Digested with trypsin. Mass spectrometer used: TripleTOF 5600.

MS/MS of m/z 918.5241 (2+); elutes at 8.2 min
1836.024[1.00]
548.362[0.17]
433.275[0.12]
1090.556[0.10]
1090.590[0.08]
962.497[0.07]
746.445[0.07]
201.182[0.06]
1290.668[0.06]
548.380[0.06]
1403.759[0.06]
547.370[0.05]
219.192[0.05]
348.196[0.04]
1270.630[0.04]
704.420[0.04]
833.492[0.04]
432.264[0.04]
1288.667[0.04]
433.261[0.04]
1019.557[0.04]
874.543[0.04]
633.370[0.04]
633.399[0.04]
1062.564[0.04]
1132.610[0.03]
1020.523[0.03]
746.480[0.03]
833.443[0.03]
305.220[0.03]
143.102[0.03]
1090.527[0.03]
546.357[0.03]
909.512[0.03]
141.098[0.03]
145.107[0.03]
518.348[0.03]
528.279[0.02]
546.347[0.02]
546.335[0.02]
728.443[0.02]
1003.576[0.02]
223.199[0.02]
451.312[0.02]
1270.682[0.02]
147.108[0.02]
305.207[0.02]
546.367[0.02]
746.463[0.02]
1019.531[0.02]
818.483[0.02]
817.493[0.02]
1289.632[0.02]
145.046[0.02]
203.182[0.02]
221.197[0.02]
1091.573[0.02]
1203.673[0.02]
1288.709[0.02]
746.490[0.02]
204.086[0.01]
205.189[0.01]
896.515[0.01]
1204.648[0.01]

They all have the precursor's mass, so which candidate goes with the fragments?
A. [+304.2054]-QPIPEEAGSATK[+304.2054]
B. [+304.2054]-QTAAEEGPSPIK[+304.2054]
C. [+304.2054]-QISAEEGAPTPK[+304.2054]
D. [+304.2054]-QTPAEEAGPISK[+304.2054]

Option C, [+304.2054]-QISAEEGAPTPK[+304.2054]. For the b and y ions, the match counts are 3 for A, 3 for B, 18 for C and 3 for D.

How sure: secure
Fragment ions: 1836.02 is prec+, 548.36 is y2+, 433.28 is b1+, 1090.56 is b8+, 962.50 is b6+, 1290.67 is y10+, 1403.76 is y11+, 704.42 is b4+, 1288.67 is b10+, 874.54 is y6+, 633.40 is b3+, 1062.56 is a8+, 1132.61 is y8+, 546.36 is b2+, 909.51 is prec-H2O++, 518.35 is a2+, 728.44 is y4-H2O+, 1003.58 is y7+, 451.31 is y1+, 1270.68 is b10-H2O+, 746.46 is y4+, 1019.53 is b7+, 817.49 is y5+, 1203.67 is y9+